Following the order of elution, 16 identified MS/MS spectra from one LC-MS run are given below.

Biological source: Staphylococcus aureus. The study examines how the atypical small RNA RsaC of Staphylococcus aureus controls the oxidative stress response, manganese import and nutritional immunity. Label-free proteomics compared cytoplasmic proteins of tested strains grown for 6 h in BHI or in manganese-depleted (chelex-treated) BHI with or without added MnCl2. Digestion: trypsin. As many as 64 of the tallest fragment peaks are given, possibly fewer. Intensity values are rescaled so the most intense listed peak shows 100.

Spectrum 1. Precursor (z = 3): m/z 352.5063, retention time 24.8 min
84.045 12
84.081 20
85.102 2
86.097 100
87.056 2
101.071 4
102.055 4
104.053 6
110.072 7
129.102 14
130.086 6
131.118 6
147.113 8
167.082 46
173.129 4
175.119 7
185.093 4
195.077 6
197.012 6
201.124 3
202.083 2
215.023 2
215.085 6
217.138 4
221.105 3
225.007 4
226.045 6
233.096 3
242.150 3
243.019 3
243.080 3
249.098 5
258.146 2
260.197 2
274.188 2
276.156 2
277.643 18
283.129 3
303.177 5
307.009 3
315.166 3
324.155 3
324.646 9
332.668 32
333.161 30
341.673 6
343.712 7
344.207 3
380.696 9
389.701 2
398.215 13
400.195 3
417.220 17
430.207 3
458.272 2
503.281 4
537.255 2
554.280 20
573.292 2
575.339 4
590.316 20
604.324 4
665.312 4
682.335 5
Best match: EMIQHNQR [confident, 99%]
Mods: none
Stretches of unproven order: E1-M2
Assignments: 84.045 imm. E-H2O; 86.097 imm. L/I; 87.056 imm. N; 101.071 imm. Q; 102.055 a1+; 104.053 imm. M; 110.072 imm. H; 175.119 y1+; 233.096 a2+; 242.150 IQ internal; 243.080 b2-H2O+; 277.643 y4++; 303.177 y2+; 333.161 y5-NH3++; 341.673 y5++; 389.701 y6-NH3++; 398.215 y6++; 400.195 y3-NH3+; 417.220 y3+; 537.255 y4-NH3+; 554.280 y4+; 665.312 y5-NH3+; 682.335 y5+

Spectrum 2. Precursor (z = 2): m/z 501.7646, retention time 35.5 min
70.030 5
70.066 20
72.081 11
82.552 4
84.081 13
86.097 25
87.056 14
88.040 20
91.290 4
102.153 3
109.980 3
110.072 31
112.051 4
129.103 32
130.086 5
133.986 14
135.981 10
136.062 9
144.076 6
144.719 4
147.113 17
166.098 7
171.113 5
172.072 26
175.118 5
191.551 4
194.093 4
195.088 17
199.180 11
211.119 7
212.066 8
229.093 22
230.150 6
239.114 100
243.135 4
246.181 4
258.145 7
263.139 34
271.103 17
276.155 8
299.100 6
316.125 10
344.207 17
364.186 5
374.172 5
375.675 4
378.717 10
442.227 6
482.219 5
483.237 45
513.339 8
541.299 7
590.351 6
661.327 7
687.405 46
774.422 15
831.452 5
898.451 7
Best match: NGGSPSSGLVK [confident, 99%]
Mods: none
Stretches of unproven order: N1-G2, S6-L9
Assignments: 70.066 imm. P; 72.081 imm. V; 84.081 imm. K-NH3; 86.097 imm. L/I; 87.056 a1+; 129.103 y1-H2O+; 130.086 y1-NH3+; 144.076 a2+; 147.113 y1+; 172.072 b2+; 212.066 b3-NH3+; 229.093 b3+; 246.181 y2+; 258.145 SGL internal; 299.100 b4-NH3+; 316.125 b4+; 344.207 y7++; 378.717 y8-H2O++; 442.227 PSSGL internal; 541.299 PSSGLV internal; 590.351 y6+; 687.405 y7+; 831.452 y9+

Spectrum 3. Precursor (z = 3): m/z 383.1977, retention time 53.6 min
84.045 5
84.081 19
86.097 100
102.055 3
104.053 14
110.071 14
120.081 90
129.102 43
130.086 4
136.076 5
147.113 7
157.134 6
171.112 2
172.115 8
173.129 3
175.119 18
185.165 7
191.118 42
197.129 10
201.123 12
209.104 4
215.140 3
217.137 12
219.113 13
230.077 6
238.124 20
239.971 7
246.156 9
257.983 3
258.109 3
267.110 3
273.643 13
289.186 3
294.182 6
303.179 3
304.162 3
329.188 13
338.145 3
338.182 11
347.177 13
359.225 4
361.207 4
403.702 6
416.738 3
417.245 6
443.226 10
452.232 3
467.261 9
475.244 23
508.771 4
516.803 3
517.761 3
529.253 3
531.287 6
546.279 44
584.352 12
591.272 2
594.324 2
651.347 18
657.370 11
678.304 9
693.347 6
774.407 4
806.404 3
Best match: MIEDKNLER [confident, 99%]
Mods: none
Stretches of unproven order: D4-K5
Assignments: 84.045 imm. E-H2O; 84.081 imm. K-NH3; 86.097 imm. L/I; 102.055 imm. E; 104.053 imm. M; 175.119 y1+; 217.137 a2+; 304.162 y2+; 417.245 y3+; 443.226 y7-H2O++; 452.232 y7++; 508.771 y8++; 531.287 y4+; 774.407 y6+

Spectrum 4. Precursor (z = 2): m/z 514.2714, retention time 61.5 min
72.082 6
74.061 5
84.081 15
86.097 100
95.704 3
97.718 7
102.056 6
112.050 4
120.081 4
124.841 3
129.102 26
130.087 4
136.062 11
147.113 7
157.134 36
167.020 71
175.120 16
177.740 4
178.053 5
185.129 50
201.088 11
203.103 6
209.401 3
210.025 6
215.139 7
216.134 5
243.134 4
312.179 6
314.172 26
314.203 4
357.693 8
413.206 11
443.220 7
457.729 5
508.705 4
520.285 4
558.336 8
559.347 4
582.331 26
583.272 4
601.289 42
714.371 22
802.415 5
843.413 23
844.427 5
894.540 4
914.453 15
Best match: IAELGTMHR [confident, 99%]
Mods: none
Species: Staphylococcus aureus
Stretches of unproven order: G5-T6
Assignments: 74.061 imm. T; 86.097 imm. L/I; 102.056 imm. E; 157.134 a2+; 175.120 y1+; 185.129 b2+; 201.088 AE internal; 215.139 EL-CO internal; 243.134 EL internal; 312.179 y2+; 314.172 b3+; 357.693 y6++; 413.206 y7-H2O++; 443.220 y3+; 457.729 y8++; 601.289 y5+; 714.371 y6+; 843.413 y7+; 914.453 y8+

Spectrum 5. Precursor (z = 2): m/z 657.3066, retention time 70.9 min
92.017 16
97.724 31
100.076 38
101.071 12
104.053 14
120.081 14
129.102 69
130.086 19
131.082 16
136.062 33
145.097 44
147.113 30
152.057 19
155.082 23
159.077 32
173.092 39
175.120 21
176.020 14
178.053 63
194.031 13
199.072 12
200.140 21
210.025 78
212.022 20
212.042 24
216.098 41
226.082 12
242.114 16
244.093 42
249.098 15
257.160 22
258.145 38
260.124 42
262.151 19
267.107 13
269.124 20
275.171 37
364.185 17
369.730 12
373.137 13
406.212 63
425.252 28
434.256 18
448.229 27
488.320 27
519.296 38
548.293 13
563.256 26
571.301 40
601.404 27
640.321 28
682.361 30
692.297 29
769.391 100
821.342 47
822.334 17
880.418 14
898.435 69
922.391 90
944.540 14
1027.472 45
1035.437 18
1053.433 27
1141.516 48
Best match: ATNEESYLMQK [confident, 99%]
Mods: none
Species: Staphylococcus aureus
Stretches of unproven order: A1-T2
Assignments: 101.071 imm. Q; 104.053 imm. M; 129.102 y1-H2O+; 130.086 y1-NH3+; 145.097 a2+; 147.113 y1+; 155.082 b2-H2O+; 173.092 b2+; 257.160 y2-H2O+; 258.145 y2-NH3+; 269.124 b3-H2O+; 275.171 y2+; 364.185 SYL internal; 373.137 NEE internal; 406.212 y3+; 519.296 y4+; 682.361 y5+; 769.391 y6+; 880.418 y7-H2O+; 898.435 y7+; 1027.472 y8+; 1141.516 y9+

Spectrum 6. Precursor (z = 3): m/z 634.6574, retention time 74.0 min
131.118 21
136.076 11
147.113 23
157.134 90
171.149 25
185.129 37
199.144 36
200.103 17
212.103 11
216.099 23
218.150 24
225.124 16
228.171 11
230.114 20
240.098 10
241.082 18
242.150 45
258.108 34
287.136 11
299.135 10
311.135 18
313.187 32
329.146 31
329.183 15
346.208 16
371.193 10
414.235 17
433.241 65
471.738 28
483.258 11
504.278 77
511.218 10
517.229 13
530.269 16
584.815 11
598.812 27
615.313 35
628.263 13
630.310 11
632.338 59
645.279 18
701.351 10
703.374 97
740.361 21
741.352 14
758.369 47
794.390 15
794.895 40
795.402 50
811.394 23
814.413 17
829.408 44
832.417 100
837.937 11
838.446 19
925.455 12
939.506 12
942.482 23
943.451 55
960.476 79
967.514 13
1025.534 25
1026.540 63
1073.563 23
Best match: AIQTSQEAIQEAQASQAK [confident, 99%]
Mods: none
Species: Staphylococcus aureus
Stretches of unproven order: A1-I2, Q6-E7
Assignments: 147.113 y1+; 157.134 a2+; 185.129 b2+; 200.103 AQ internal; 212.103 QT-H2O internal; 216.099 SQ internal; 218.150 y2+; 230.114 QT internal; 240.098 QE-H2O internal; 242.150 IQ internal; 258.108 QE internal; 287.136 QAS internal; 311.135 QEA-H2O internal; 313.187 b3+; 329.146 QEA internal; 329.183 y3-NH3+; 346.208 y3+; 371.193 IQE internal; 414.235 b4+; 433.241 y4+; 471.738 y9-H2O++; 483.258 b5-H2O+; 504.278 y5+; 615.313 y6-NH3+; 632.338 y6+; 701.351 y13++; 703.374 y7+; 740.361 b7-H2O+; 758.369 b7+; 811.394 b8-H2O+; 814.413 y8-H2O+; 829.408 b8+; 832.417 y8+; 942.482 b9+; 943.451 y9-NH3+; 960.476 y9+; 1073.563 y10+

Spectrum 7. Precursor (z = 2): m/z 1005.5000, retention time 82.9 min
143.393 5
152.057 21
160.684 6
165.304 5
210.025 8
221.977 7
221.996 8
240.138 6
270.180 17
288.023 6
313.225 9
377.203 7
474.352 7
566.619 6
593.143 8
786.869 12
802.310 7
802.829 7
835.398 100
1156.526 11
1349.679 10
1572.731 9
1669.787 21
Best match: LVGAPPGYVGHDDGGQLTEK [probable, 90%]
Mods: none
Species: Staphylococcus aureus
Stretches of unproven order: L1-G3, P6-V9, G10-L17, T18-K20
Assignments: 270.180 b3+; 377.203 y3+; 786.869 y15++; 835.398 y16++; 1156.526 y11+; 1572.731 y15+; 1669.787 y16+

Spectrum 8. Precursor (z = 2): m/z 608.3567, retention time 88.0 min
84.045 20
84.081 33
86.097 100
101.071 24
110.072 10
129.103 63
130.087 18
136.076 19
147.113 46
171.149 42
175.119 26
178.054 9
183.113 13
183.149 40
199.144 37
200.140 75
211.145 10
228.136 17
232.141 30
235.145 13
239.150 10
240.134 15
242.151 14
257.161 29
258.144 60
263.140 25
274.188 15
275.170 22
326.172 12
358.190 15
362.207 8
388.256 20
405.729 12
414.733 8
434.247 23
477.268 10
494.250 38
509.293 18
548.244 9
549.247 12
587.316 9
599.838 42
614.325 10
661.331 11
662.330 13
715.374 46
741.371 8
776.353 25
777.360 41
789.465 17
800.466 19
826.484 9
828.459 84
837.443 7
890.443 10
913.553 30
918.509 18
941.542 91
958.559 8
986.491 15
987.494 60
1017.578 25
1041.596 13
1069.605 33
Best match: TRELNTLLQK [confident, 99%]
Mods: none
Species: Staphylococcus aureus
Stretches of unproven order: T1-R2, E3-N5
Assignments: 84.045 imm. E-H2O; 84.081 imm. K-NH3; 86.097 imm. L/I; 101.071 imm. Q; 129.103 y1-H2O+; 130.087 y1-NH3+; 147.113 y1+; 257.161 y2-H2O+; 258.144 y2-NH3+; 275.170 y2+; 358.190 b6++; 388.256 y3+; 405.729 b7-H2O++; 414.733 b7++; 599.838 p-NH3++; 614.325 b5+; 715.374 b6+; 800.466 a7+; 828.459 b7+; 913.553 a8+; 941.542 b8+; 958.559 y8+; 1069.605 b9+

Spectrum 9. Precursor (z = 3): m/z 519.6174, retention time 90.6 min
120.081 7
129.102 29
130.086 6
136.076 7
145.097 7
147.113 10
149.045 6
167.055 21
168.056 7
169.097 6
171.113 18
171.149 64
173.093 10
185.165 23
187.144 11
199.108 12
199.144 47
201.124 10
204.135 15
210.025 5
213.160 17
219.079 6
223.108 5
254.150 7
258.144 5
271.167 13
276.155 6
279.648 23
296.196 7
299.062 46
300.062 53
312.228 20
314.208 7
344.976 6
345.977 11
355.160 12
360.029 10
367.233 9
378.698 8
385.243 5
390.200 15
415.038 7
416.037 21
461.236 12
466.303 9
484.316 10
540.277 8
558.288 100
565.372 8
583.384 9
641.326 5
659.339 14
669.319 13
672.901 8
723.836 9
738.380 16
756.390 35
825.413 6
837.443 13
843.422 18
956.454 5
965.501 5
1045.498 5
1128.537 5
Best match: VVLVTAMSPTPAGEGK [confident, 99%]
Mods: none
Species: Staphylococcus aureus
Stretches of unproven order: V4-T5, G13-E14
Assignments: 129.102 y1-H2O+; 130.086 y1-NH3+; 145.097 TA-CO internal; 147.113 y1+; 169.097 PA internal; 171.113 PT-CO internal; 171.149 a2+; 173.093 TA internal; 185.165 VL-CO internal; 199.108 PT internal; 199.144 b2+; 201.124 VT internal; 204.135 y2+; 213.160 VL internal; 219.079 MS internal; 279.648 y6++; 296.196 LVT-H2O internal; 312.228 b3+; 314.208 LVT internal; 355.160 PAGE internal; 378.698 y8++; 385.243 LVTA internal; 390.200 y4+; 461.236 y5+; 540.277 y6-H2O+; 558.288 y6+; 565.372 b6-H2O+; 583.384 b6+; 641.326 y7-H2O+; 659.339 y7+; 738.380 y8-H2O+; 756.390 y8+; 825.413 y9-H2O+; 843.422 y9+; 956.454 y10-H2O+; 1045.498 y11+; 1128.537 y12-H2O+

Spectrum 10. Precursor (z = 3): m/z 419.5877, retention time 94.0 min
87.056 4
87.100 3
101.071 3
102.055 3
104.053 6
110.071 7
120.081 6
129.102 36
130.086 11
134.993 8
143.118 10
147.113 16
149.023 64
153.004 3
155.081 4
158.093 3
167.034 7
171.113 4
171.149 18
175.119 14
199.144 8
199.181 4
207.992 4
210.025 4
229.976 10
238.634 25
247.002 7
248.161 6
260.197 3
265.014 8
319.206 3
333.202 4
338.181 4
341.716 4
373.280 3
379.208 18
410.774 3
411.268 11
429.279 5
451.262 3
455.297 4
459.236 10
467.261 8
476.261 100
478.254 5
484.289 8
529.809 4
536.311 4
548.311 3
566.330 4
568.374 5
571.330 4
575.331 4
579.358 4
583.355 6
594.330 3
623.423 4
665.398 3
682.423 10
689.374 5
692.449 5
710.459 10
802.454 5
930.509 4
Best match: VVKQINVPGFR [confident, 99%]
Mods: none
Species: Staphylococcus aureus
Stretches of unproven order: G9-F10
Assignments: 87.056 imm. N; 101.071 imm. Q; 120.081 imm. F; 155.081 PG internal; 158.093 y1-NH3+; 171.149 a2+; 175.119 y1+; 199.144 b2+; 238.634 y4++; 333.202 b6-NH3++; 341.716 b6++; 379.208 y3+; 455.297 b4+; 459.236 y4-NH3+; 476.261 y4+; 484.289 KQIN internal; 529.809 y9++; 575.331 y5+; 665.398 b6-NH3+; 682.423 b6+; 689.374 y6+; 802.454 y7+; 930.509 y8+

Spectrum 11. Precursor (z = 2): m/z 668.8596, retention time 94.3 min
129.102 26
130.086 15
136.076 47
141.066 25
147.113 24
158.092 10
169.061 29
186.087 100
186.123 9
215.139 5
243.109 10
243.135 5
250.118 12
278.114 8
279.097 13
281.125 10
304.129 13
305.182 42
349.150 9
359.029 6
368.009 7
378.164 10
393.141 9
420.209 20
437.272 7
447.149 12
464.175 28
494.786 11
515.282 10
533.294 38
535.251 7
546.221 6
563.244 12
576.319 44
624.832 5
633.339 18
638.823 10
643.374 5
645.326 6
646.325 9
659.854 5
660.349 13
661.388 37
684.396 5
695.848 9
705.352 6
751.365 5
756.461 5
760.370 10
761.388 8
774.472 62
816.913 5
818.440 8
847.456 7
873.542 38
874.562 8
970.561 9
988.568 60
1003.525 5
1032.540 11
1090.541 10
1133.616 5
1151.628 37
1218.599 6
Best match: ANYDVLKLDGTK [confident, 99%]
Mods: none
Species: Staphylococcus aureus
Stretches of unproven order: G10-T11
Assignments: 129.102 y1-H2O+; 130.086 y1-NH3+; 136.076 imm. Y; 147.113 y1+; 158.092 a2+; 169.061 b2-NH3+; 186.087 b2+; 250.118 NY-CO internal; 278.114 NY internal; 279.097 YD internal; 305.182 y3+; 349.150 b3+; 378.164 YDV internal; 393.141 NYD internal; 420.209 y4+; 437.272 y8++; 447.149 b4-NH3+; 464.175 b4+; 494.786 y9++; 515.282 y5-H2O+; 533.294 y5+; 535.251 a5+; 546.221 b5-NH3+; 563.244 b5+; 576.319 y10++; 624.832 y11-NH3++; 633.339 y11++; 643.374 y6-H2O+; 659.854 p-H2O++; 660.349 p-NH3++; 661.388 y6+; 756.461 y7-H2O+; 774.472 y7+; 873.542 y8+; 970.561 y9-H2O+; 988.568 y9+; 1032.540 b9+; 1133.616 y10-H2O+; 1151.628 y10+

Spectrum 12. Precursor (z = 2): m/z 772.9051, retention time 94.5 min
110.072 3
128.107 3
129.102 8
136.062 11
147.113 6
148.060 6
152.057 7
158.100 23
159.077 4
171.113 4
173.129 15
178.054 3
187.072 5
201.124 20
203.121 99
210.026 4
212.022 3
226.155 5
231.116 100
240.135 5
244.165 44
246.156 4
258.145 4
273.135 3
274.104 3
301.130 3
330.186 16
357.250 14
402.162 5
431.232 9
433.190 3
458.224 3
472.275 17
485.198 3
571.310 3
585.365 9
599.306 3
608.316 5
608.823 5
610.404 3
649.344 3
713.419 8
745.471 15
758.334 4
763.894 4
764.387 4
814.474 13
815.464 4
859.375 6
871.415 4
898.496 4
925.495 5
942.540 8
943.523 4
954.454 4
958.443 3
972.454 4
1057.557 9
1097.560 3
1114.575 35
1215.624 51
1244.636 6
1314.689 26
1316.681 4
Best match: MVVTGDQTQIDLPK [confident, 99%]
Mods: none
Stretches of unproven order: M1-V2, D6-Q7
Assignments: 129.102 y1-H2O+; 147.113 y1+; 159.077 TG internal; 173.129 VT-CO internal; 201.124 VT internal; 203.121 a2+; 226.155 y2-H2O+; 231.116 b2+; 240.135 VTG-H2O internal; 244.165 y2+; 258.145 VTG internal; 274.104 TGD internal; 330.186 b3+; 357.250 y3+; 402.162 TGDQ internal; 431.232 b4+; 458.224 TQID internal; 472.275 y4+; 585.365 y5+; 599.306 y11-H2O++; 608.316 y11++; 608.823 y11++ isotope; 649.344 y12-NH3++; 713.419 y6+; 763.894 p-H2O++; 764.387 p-NH3++; 814.474 y7+; 925.495 y8-NH3+; 1057.557 y9+; 1097.560 y10-NH3+; 1114.575 y10+; 1215.624 y11+; 1314.689 y12+

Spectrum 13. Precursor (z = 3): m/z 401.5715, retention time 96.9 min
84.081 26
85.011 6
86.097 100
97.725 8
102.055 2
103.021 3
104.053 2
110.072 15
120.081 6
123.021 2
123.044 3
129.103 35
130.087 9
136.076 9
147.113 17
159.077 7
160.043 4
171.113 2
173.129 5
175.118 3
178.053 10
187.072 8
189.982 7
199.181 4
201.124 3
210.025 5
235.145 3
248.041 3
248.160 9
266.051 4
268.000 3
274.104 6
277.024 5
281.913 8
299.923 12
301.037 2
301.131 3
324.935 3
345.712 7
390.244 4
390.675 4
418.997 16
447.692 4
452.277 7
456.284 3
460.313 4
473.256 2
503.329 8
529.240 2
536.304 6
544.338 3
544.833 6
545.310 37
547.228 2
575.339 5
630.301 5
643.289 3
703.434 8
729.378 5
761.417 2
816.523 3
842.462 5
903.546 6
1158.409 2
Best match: IGESIKDVLTK [confident, 99%]
Mods: none
Stretches of unproven order: none
Assignments: 84.081 imm. K-NH3; 86.097 imm. L/I; 102.055 imm. E; 129.103 y1-H2O+; 130.087 y1-NH3+; 147.113 y1+; 159.077 GE-CO internal; 171.113 b2+; 173.129 SI-CO internal; 187.072 GE internal; 201.124 SI internal; 248.160 y2+; 274.104 GES internal; 452.277 y8++; 456.284 IKDV internal; 460.313 y4+; 536.304 y10-H2O++; 545.310 y10++; 575.339 y5+; 703.434 y6+; 816.523 y7+; 842.462 b8+; 903.546 y8+

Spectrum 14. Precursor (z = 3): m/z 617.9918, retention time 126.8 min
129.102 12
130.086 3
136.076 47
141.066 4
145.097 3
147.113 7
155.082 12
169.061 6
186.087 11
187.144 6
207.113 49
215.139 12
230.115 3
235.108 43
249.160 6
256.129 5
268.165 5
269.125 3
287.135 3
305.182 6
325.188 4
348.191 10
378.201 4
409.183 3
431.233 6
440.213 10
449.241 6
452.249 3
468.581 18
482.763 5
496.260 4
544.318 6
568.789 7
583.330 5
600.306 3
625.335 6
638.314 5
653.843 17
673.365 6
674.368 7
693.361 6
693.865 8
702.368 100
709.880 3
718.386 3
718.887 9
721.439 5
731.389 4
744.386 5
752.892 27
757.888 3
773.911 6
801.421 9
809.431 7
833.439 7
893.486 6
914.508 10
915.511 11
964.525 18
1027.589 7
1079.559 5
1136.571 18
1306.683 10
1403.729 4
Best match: AYITPGLGDAGDRLFGTK [confident, 99%]
Mods: none
Species: Staphylococcus aureus
Stretches of unproven order: A1-Y2, G11-D12, R13-L14, G16-T17
Assignments: 129.102 y1-H2O+; 130.086 y1-NH3+; 136.076 imm. Y; 147.113 y1+; 155.082 PG internal; 187.144 IT-CO internal; 207.113 a2+; 215.139 IT internal; 235.108 b2+; 256.129 TPG internal; 268.165 PGL internal; 305.182 y3+; 325.188 PGLG internal; 348.191 b3+; 378.201 YIT internal; 431.233 b4-H2O+; 440.213 PGLGD internal; 449.241 b4+; 452.249 y4+; 482.763 y9++; 568.789 y11++; 625.335 y12++; 653.843 y13++; 693.361 y14-H2O++; 693.865 y14-NH3++; 702.368 y14++; 721.439 y6+; 744.386 y15-NH3++; 752.892 y15++; 809.431 y16++; 893.486 y8+; 964.525 y9+; 1079.559 y10+; 1136.571 y11+; 1306.683 y13+; 1403.729 y14+

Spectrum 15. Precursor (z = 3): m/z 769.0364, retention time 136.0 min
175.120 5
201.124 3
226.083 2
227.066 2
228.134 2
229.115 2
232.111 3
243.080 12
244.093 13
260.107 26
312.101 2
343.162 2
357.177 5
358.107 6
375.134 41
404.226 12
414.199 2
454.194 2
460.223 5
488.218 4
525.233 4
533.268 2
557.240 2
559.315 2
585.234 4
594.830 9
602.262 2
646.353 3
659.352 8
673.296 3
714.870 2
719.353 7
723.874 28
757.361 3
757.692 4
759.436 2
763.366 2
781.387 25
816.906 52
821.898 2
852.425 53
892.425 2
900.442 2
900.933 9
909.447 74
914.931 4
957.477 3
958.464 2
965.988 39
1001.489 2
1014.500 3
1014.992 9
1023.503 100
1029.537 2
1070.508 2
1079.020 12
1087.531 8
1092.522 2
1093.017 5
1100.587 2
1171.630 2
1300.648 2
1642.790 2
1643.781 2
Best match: MQDLNAADEEAAMRIIEGTAR [confident, 99%]
Mods: none
Species: Staphylococcus aureus
Stretches of unproven order: A12-R14, G18-A20
Assignments: 175.120 y1+; 228.134 LN internal; 232.111 a2+; 243.080 b2-NH3+; 244.093 QD internal; 260.107 b2+; 343.162 DLN internal; 357.177 QDL internal; 358.107 b3-NH3+; 375.134 b3+; 404.226 y4+; 414.199 DLNA internal; 460.223 a4+; 488.218 b4+; 533.268 y5+; 559.315 y10++; 585.234 b5-NH3+; 594.830 y11++; 602.262 b5+; 646.353 y6+; 659.352 y12++; 673.296 b6+; 714.870 y13-H2O++; 723.874 y13++; 759.436 y7+; 763.366 p-NH3+++; 781.387 y14++; 816.906 y15++; 852.425 y16++; 900.442 y17-H2O++; 900.933 y17-NH3++; 909.447 y17++; 957.477 y18-NH3++; 965.988 y18++; 1014.500 y19-H2O++; 1014.992 y19-NH3++; 1023.503 y19++; 1079.020 y20-NH3++; 1087.531 y20++; 1100.587 y10-NH3+; 1171.630 y11-NH3+

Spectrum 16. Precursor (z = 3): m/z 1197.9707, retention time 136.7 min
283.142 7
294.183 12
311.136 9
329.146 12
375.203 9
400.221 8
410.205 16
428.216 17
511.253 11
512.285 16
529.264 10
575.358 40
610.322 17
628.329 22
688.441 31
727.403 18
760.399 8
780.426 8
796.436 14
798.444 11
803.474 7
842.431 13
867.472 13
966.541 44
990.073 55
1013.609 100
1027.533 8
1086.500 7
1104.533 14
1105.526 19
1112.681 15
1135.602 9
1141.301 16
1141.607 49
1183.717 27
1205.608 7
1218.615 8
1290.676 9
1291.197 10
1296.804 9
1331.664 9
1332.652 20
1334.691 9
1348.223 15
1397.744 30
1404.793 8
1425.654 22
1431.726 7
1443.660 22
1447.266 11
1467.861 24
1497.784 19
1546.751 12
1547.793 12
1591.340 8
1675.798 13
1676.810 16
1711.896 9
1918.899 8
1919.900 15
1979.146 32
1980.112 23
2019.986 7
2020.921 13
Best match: GIPGSSVTVVDDEGNSVPANTKGNIAVPLDLPALFK [probable, 90%]
Mods: none
Stretches of unproven order: G1-V7, D12-V17, P18-K22, G23-N24, P28-L29, P32-L34, F35-K36
Assignments: 283.142 PAN internal; 294.183 y2+; 329.146 PGSS internal; 428.216 PGSSV internal; 512.285 PANTK internal; 529.264 PGSSVT internal; 575.358 y5+; 688.441 y6+; 780.426 b9-H2O+; 798.444 b9+; 803.474 y7+; 990.073 y19++; 1013.609 y9+; 1112.681 y10+; 1183.717 y11+; 1290.676 y25++; 1296.804 y12+; 1348.223 y26++; 1397.744 y27++; 1447.266 y28++; 1467.861 y14+; 1497.784 y29++; 1979.146 y19+
Probable co-eluting peptide: NLFTGWEDVNLSEQGINEATR, charge 2, m/z 1197.07; its peaks: 375.203 b3+; 760.399 y7+; 1104.533 y10+; 1331.664 y12+